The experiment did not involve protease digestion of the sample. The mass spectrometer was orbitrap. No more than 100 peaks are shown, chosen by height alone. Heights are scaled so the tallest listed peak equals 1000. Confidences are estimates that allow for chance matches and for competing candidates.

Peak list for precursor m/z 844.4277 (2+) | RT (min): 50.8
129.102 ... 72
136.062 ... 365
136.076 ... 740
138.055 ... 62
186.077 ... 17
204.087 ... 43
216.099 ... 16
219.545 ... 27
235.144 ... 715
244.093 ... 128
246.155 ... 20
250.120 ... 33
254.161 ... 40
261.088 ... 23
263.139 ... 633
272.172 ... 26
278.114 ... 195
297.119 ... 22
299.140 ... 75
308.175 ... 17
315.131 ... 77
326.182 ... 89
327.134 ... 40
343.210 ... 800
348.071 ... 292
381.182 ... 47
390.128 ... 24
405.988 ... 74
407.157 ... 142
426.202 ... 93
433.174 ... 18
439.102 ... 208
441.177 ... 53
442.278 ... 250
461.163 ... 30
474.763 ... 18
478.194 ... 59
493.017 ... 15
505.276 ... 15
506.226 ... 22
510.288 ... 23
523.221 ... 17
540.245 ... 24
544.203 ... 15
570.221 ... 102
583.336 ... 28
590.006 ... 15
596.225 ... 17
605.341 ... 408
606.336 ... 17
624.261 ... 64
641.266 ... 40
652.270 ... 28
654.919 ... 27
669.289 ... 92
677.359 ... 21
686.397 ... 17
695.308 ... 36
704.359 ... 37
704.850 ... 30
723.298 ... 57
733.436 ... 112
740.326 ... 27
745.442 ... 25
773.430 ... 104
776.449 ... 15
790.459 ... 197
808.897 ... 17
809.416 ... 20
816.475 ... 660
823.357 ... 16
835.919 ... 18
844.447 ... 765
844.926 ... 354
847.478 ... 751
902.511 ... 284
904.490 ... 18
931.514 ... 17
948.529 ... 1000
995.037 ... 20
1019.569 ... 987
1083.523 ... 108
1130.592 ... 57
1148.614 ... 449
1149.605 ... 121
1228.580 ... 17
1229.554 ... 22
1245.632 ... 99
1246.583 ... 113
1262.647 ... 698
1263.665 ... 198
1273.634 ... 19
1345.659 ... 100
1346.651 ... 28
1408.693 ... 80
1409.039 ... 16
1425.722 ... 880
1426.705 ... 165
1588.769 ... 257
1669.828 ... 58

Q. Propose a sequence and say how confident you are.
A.
1. VYYNEATGGKYVPRA [secure, 99%]

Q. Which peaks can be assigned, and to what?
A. 948.53 y9, 1019.57 y10, 1425.72 y13, 343.21 y3, 847.48 y8, 136.08 Imm-Y, 235.14 a2, 1262.65 y12, 263.14 b2, 1148.61 y11, 605.34 y5, 1588.77 y14, 442.28 y4, 790.46 y7, 278.11 internal YN, 407.16 internal YNE, 244.09 internal NE, 1246.58 b11, 733.44 y6, 1083.52 b10, 773.43 y7-NH3, 570.22 internal YYNE, 1345.66 b12, 1245.63 y12-NH3, 426.20 b3, 669.29 b5, 326.18 y3-NH3, 1408.69 y13-NH3, 315.13 internal NEA, 299.14 internal YY-CO, 478.19 internal YNEA, 1130.59 y11-H2O, 723.30 b6-NH3, 441.18 internal YYN, 327.13 internal YY, 254.16 internal PR, 704.36 y13-H2O²⁺, 250.12 internal YN-CO, 704.85 y13-NH3²⁺, 652.27 b5-NH3, 740.33 b6, 540.25 b4, 510.29 y10²⁺, 1229.55 b11-NH3, 297.12 internal NEA-H2O, 246.16 y2, 835.92 p-NH3²⁺, 474.76 y9²⁺, 1228.58 b11-H2O, 523.22 b4-NH3, 931.51 y9-NH3, 216.10 internal TGG, 823.36 b7-H2O

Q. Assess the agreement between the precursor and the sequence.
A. Error in ppm: +2.5 (calculated m/z 844.4256).

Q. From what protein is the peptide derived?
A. Tubulin beta-4B chain (TUBB4B, P68371), residues 49 to 63; it is shared, with other genes numbering 1.

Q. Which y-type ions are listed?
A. y2, y3, y4, y5, y6, y7, y8, y9, y10, y11, y12, y13 and y14.